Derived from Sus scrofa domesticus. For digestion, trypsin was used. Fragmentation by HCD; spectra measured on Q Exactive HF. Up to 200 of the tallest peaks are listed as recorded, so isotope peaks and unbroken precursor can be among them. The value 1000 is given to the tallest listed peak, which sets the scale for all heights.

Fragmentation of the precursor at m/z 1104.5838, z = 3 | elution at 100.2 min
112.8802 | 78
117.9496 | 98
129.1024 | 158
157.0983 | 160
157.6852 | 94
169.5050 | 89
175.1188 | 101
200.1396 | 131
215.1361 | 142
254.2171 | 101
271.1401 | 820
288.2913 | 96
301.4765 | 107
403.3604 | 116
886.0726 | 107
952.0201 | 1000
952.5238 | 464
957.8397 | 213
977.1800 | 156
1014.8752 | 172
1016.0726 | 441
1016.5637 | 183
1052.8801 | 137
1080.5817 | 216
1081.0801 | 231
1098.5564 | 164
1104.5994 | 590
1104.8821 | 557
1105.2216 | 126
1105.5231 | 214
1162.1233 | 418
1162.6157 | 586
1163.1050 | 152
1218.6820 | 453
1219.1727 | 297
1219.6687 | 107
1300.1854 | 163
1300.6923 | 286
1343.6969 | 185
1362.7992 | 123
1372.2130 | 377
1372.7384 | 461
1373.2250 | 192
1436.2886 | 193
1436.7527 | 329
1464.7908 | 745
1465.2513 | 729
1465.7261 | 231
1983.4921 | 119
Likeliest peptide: GVNIGGAGSYIYEKPSAERPQVTGPIEVPVAR (probable, 90%)
Modifications: none
Formula: C147H235N41O46
Calculated mass: 3310.7310 Da
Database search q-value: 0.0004
Stretches of unproven order: G1-V2, G5-A7, P15-R19, P20-A31
What each peak is: 175.12 y1, 1362.80 y13, 952.02 y18^2, 1016.07 y19^2, 1080.58 y20^2, 1162.12 y21^2, 1218.68 y22^2, 1300.19 y23^2, 1343.70 y24^2, 1372.21 y25^2, 1464.79 y28^2, 157.10 b2, 271.14 b3, 129.10 a2, 952.52 y18^2 13C, 1081.08 y20^2 13C, 1162.62 y21^2 13C, 1300.69 y23^2 13C